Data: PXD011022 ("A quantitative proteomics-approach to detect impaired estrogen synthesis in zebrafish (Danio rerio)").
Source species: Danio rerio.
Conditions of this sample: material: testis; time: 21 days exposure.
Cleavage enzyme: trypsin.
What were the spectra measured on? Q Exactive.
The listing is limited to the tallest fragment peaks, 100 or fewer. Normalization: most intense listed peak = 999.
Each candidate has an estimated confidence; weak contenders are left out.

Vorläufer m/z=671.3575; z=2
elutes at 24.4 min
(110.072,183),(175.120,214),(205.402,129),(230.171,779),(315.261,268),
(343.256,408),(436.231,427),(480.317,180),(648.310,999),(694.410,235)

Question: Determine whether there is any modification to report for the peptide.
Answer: Yes (a TMT 6/10/11-plex tag on the N-terminus).

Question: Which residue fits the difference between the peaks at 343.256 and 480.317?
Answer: A residue mass of 137.059, that of histidine (H), matches the observed gap of 137.061.

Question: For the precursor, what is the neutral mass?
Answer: Multiplying (m/z − 1.00728) by 2 gives a neutral mass of 1340.700 Da.

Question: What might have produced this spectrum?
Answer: (tmt)-LHVDPDNFR 99%

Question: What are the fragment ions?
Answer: 648.310 y(5), 230.171 tag ion, 436.231 y(3), 343.256 b(1), 315.261 a(1), 694.410 b(4), 175.120 y(1), 110.072 H immonium, 480.317 b(2)

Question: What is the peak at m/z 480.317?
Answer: Ion: b(2). m/z: 480.317. Corresponds to the first 2 residues (LH), charge 1+.

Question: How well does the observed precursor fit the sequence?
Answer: Theoretical m/z = 671.3593, thus error = -2.6 ppm.